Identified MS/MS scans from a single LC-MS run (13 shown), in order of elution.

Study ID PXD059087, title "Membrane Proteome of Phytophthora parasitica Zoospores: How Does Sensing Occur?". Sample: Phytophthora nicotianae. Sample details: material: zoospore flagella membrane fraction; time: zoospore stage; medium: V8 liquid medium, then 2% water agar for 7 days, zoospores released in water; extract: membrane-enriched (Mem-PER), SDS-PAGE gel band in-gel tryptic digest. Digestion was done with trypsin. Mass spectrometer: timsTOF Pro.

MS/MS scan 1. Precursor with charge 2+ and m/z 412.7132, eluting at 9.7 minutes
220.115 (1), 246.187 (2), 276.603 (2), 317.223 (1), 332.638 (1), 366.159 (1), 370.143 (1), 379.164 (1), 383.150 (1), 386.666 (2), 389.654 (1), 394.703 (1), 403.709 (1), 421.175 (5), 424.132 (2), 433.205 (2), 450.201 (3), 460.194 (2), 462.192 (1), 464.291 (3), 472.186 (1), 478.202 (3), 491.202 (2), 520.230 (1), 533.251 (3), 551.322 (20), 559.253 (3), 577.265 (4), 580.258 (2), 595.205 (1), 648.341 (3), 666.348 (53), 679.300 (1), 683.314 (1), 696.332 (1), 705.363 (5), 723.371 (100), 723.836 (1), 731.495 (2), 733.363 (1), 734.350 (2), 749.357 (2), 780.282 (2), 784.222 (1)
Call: TGDSFAVK
Estimated probability: 0.99
Fragment ions: 723.371 (y_7), 666.348 (y_6), 551.322 (y_5), 705.363 (y_7-H2O), 421.175 (int(DSFA)), 648.341 (y_6-H2O), 464.291 (y_4), 246.187 (y_2), 317.223 (y_3), 403.709 (p-H2O^2)

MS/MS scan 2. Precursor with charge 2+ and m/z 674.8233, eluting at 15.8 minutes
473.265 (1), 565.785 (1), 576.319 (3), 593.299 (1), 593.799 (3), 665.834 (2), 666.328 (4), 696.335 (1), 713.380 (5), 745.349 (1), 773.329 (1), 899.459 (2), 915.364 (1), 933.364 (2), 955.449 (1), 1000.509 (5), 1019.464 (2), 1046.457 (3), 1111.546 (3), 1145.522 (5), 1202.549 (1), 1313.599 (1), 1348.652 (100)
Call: YGQTWHC(+57.02)IVGK
Estimated probability: 0.90
Fragment ions: 1348.652 (p), 1145.522 (b_9), 1000.509 (y_8), 713.380 (y_6), 576.319 (y_5), 1111.546 (y_9-NH3), 1046.457 (b_8), 933.364 (b_7), 899.459 (y_7), 593.299 (y_10^2), 1202.549 (b_10), 915.364 (b_7-H2O)

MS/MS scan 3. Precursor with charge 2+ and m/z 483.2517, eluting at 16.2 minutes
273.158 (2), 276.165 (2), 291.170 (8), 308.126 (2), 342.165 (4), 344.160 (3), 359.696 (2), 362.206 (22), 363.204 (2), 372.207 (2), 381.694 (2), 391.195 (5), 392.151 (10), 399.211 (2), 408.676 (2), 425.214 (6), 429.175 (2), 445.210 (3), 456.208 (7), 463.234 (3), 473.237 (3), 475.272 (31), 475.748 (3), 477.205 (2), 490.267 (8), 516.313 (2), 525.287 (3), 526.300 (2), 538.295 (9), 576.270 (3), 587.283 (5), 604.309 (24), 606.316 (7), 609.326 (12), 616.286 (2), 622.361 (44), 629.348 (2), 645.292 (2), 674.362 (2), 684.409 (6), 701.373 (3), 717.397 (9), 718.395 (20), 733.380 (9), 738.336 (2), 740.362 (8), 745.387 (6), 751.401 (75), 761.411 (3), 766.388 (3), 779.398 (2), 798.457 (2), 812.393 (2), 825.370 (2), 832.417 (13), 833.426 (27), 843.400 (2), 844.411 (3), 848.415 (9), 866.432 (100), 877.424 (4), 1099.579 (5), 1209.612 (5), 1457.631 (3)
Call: VDEFLASGK
Estimated probability: 0.99
Fragment ions: 866.432 (y_8), 751.401 (y_7), 622.361 (y_6), 604.309 (b_5), 362.206 (y_4), 392.151 (int(DEF)), 848.415 (y_8-H2O), 291.170 (y_3), 425.214 (y_8-NH3^2), 273.158 (y_3-H2O)

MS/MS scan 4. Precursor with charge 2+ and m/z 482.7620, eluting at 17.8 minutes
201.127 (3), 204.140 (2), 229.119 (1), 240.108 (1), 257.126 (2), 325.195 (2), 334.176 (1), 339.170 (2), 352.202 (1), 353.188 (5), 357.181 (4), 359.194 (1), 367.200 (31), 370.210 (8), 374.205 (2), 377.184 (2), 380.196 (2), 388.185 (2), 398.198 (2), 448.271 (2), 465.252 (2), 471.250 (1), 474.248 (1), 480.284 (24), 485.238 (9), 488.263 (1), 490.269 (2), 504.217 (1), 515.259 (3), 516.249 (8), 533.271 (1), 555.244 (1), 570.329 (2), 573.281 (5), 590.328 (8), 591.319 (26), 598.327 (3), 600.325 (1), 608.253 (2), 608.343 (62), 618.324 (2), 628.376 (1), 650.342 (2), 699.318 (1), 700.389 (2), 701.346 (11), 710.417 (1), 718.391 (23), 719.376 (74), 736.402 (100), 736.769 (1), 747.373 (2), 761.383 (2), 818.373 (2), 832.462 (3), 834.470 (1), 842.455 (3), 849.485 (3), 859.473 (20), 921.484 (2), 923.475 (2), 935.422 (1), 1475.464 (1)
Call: DLQQIYGK
Estimated probability: 0.99
Fragment ions: 736.402 (y_6), 719.376 (y_6-NH3), 608.343 (y_5), 367.200 (y_3), 591.319 (y_5-NH3), 480.284 (y_4), 485.238 (b_4), 370.210 (int(LQQ)), 357.181 (b_3), 832.462 (y_7-NH3), 598.327 (b_5), 201.127 (a_2), 849.485 (y_7), 761.383 (b_6), 339.170 (b_3-H2O), 257.126 (int(QQ)), 570.329 (a_5), 533.271 (int(QQIY)), 334.176 (int(IYG)), 474.248 (p-NH3^2), 229.119 (b_2)

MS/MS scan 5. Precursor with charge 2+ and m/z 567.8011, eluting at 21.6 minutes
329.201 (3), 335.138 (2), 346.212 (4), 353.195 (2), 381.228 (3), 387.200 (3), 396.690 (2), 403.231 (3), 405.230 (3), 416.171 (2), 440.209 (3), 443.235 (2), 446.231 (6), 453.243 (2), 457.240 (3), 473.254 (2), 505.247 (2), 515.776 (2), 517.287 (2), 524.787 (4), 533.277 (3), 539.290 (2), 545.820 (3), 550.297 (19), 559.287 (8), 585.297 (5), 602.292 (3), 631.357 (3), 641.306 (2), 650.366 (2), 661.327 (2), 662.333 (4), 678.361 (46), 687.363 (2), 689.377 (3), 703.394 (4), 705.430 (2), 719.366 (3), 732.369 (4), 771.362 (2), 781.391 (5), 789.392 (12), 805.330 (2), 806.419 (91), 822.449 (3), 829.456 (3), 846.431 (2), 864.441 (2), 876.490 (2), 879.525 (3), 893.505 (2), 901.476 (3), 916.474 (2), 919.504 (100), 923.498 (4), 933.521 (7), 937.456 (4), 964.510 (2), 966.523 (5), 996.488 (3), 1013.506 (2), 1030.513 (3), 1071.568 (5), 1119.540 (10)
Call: SQIQQFIDR
Estimated probability: 0.99
Fragment ions: 919.504 (y_7), 806.419 (y_6), 678.361 (y_5), 550.297 (y_4), 789.392 (y_6-NH3), 559.287 (p-NH3^2), 585.297 (b_5), 732.369 (b_6), 457.240 (b_4), 901.476 (y_7-H2O), 533.277 (y_4-NH3), 403.231 (y_3), 440.209 (b_4-NH3), 515.776 (y_8-NH3^2), 661.327 (y_5-NH3)

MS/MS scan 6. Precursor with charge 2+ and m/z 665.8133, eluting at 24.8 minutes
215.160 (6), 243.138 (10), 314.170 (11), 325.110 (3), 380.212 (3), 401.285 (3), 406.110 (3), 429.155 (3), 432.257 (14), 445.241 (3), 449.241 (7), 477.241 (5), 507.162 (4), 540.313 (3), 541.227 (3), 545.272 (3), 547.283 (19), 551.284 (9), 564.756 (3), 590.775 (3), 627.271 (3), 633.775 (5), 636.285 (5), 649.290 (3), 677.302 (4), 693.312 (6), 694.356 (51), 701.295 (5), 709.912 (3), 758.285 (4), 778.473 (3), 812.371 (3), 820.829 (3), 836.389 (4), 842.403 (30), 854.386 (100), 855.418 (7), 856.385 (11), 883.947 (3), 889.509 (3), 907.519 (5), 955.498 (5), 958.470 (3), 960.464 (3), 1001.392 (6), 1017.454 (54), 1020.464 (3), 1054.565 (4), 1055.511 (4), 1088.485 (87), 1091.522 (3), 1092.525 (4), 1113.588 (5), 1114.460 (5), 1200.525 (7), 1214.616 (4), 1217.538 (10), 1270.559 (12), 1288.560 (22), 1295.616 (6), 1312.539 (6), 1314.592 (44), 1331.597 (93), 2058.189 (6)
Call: LEAYC(+57.02)FDGVTR
Estimated probability: 0.99
Fragment ions: 854.386 (y_7), 1088.485 (y_9), 1017.454 (y_8), 694.356 (y_6), 547.283 (y_5), 432.257 (y_4), 314.170 (b_3), 243.138 (b_2), 1217.538 (y_10), 449.241 (a_4), 1200.525 (y_10-NH3), 477.241 (b_4), 836.389 (y_7-H2O)

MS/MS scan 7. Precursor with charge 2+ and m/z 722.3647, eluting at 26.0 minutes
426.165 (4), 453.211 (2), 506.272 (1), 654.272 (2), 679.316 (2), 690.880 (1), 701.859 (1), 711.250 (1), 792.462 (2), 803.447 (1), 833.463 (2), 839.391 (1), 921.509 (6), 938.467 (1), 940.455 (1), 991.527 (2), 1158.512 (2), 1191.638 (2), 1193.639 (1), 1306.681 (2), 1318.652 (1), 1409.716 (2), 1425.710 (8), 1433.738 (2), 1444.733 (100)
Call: HDSLGTVEVPFSR
Estimated probability: 0.90
Fragment ions: 833.463 (y_7), 1306.681 (y_12), 453.211 (b_4), 1191.638 (y_11), 991.527 (y_9), 938.467 (b_9), 506.272 (y_4), 839.391 (b_8)

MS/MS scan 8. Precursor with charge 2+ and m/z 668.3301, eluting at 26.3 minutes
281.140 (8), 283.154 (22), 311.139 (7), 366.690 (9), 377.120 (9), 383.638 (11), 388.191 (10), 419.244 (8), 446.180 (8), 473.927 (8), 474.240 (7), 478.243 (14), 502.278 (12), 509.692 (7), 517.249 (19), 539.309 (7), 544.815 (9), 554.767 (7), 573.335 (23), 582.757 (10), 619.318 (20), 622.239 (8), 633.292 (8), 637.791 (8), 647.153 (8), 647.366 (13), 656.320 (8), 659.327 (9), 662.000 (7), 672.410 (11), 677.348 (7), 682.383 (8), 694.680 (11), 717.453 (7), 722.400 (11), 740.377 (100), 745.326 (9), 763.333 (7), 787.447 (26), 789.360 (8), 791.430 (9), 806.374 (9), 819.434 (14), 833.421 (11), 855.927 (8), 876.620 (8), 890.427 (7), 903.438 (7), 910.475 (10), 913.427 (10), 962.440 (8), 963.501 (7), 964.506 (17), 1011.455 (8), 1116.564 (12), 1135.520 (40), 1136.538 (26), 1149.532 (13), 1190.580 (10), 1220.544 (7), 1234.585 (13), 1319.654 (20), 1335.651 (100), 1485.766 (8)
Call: SLGDSGM(+15.99)VLGLDR
Estimated probability: 0.90
Fragment ions: 1135.520 (y_11), 573.335 (y_5), 819.434 (y_7), 672.410 (y_6), 745.326 (b_8-H2O), 659.327 (p-H2O^2), 763.333 (b_8), 963.501 (y_9)

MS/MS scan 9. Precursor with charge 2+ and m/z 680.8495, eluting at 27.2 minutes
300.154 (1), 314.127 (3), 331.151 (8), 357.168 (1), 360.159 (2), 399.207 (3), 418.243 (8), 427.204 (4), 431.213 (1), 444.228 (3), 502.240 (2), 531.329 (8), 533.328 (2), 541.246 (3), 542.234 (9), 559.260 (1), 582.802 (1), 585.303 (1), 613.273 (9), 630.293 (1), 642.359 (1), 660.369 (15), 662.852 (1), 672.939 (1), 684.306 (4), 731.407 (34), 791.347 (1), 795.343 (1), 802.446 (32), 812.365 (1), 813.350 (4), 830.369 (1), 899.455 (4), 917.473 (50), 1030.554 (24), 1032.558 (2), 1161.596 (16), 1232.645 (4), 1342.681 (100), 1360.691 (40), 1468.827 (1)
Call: QAMLDAAEISGVR
Estimated probability: 0.99
Fragment ions: 917.473 (y_9), 1360.691 (p), 731.407 (y_7), 802.446 (y_8), 1030.554 (y_10), 1161.596 (y_11), 660.369 (y_6), 613.273 (b_6-NH3), 542.234 (b_5-NH3), 418.243 (y_4), 531.329 (y_5), 899.455 (y_9-H2O), 427.204 (b_4-NH3), 813.350 (b_8-NH3), 684.306 (b_7-NH3), 1232.645 (y_12), 444.228 (b_4), 541.246 (b_5-H2O), 360.159 (int(MLD)), 630.293 (b_6), 642.359 (y_6-H2O), 559.260 (b_5), 300.154 (int(LDA)), 812.365 (b_8-H2O), 830.369 (b_8)

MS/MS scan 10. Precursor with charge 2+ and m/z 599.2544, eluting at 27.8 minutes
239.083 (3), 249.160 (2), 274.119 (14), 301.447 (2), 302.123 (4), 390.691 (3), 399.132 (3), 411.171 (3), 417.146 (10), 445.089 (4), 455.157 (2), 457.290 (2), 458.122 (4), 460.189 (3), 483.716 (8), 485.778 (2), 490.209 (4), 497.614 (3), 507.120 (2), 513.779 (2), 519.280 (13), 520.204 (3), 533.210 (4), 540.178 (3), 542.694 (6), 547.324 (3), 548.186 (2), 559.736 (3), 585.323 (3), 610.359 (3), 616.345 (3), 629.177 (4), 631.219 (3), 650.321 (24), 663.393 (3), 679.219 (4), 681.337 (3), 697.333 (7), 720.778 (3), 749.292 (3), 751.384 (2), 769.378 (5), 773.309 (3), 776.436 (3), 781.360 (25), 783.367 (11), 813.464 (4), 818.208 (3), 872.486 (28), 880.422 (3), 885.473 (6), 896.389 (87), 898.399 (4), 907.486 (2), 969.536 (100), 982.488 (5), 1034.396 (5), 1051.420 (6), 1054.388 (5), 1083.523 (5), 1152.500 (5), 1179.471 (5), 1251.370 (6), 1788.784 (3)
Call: DWDMMTAAEK
Estimated probability: 0.90
Fragment ions: 896.389 (y_8), 781.360 (y_7), 650.321 (y_6), 274.119 (a_2), 519.280 (y_5), 417.146 (b_3), 679.219 (b_5), 399.132 (b_3-H2O), 548.186 (b_4)

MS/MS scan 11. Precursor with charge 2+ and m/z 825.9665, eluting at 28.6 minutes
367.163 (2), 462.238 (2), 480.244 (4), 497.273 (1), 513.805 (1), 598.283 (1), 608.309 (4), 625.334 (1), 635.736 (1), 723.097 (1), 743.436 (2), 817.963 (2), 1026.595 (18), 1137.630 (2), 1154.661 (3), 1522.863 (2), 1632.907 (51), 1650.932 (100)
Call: QPGTLQPSVGEVAIVR
Estimated probability: 0.90
Fragment ions: 1650.932 (p), 1026.595 (y_10), 608.309 (b_6-NH3), 480.244 (b_5-NH3), 1154.661 (y_11), 1522.863 (y_15), 743.436 (y_7), 367.163 (b_4-NH3), 1137.630 (y_11-NH3), 497.273 (b_5), 625.334 (b_6), 513.805 (y_10^2)

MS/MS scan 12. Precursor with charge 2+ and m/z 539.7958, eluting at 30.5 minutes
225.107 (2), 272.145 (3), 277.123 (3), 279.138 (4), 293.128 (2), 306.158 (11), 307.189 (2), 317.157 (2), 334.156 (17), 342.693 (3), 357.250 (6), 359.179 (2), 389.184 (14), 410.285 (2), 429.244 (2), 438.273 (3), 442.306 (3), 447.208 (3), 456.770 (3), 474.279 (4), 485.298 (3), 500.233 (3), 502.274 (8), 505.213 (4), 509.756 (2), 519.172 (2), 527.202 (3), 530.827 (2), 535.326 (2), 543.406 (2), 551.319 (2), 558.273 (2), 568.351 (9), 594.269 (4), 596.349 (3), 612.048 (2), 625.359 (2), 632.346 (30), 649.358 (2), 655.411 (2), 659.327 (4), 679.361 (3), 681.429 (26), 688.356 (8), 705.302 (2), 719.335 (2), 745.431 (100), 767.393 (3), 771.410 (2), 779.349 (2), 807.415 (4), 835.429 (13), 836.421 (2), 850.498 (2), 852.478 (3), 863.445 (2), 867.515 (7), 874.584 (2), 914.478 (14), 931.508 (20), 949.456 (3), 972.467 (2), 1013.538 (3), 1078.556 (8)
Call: FWIM(+15.99)QLPK
Estimated probability: 0.98
Fragment ions: 745.431 (y_6), 632.346 (y_5), 681.429 (y_6-CH4SO), 931.508 (y_7), 334.156 (b_2), 914.478 (y_7-NH3), 389.184 (int(IM(+15.99)Q)), 835.429 (b_6), 306.158 (a_2), 568.351 (y_5-CH4SO), 502.274 (int(IM(+15.99)QL)), 867.515 (y_7-CH4SO), 357.250 (y_3), 594.269 (b_4), 447.208 (int(WIM(+15.99))), 705.302 (b_5-NH3)

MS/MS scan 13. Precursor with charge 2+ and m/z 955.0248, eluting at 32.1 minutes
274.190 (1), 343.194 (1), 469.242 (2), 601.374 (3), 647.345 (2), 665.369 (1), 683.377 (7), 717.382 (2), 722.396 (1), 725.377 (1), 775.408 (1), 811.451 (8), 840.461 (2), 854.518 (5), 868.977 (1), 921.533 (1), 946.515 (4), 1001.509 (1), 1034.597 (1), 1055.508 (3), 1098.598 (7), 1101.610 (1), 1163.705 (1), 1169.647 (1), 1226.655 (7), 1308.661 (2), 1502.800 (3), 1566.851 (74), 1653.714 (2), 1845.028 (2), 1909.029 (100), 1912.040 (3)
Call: ATGLPGSVGAPM(+15.99)PGVVLDVR
Estimated probability: 0.90
Fragment ions: 1909.029 (p), 1566.851 (y_16), 811.451 (b_10), 1098.598 (y_10), 1226.655 (y_12), 683.377 (b_8), 854.518 (y_8), 946.515 (p-NH3^2), 601.374 (y_5), 1502.800 (b_17-H2O), 1055.508 (b_12), 469.242 (int(PGSVGA)), 1308.661 (b_15), 840.461 (y_17^2), 343.194 (b_4), 665.369 (b_8-H2O), 722.396 (b_9-H2O), 868.977 (y_18^2), 274.190 (y_2), 775.408 (y_16-NH3^2), 1169.647 (y_11)